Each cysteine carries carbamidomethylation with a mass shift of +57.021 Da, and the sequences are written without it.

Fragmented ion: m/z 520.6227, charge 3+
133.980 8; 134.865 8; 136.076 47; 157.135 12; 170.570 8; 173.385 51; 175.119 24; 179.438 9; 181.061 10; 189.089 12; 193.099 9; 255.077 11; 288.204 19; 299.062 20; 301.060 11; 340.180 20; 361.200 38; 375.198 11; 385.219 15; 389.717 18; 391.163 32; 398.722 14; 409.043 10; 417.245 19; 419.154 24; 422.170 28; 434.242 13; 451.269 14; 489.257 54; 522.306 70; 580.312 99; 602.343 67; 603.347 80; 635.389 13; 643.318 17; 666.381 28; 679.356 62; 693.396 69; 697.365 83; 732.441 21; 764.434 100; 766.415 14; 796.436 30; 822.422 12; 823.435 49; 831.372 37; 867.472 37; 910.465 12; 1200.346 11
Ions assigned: 175.12 y1 +R, 288.20 y2 +L, 417.25 y3 +E, 580.31 y4 +Y, 693.40 y5 +L, 764.43 y6 +A, 385.22 b3 +RVE, 697.37 b7, 796.44 b8 +V, 398.72 b8++, 867.47 b9 +A, 434.24 b9++, 679.36 b7-H2O, 340.18 b7-H2O++, 389.72 b8-H2O++, 136.08 imm Y
Match: RVEPAGSVALYELR
How sure: secure, 99%
Mods: none | Formula: C69H114N20O21 | Precursor mass error: -0.3 ppm | Bonds covered: 8 of 13 | Source protein: Transcriptional regulator FurA (furA, A0A0D8FQA1) | Taxon: Ferrimicrobium acidiphilum

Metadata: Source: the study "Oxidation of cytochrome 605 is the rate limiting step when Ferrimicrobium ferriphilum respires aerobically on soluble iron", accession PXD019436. Sample source (organism): Ferrimicrobium acidiphilum DSM 19497. Enzymatic digestion was performed using trypsin. Fragment spectra were generated by HCD and measured on Orbitrap Fusion.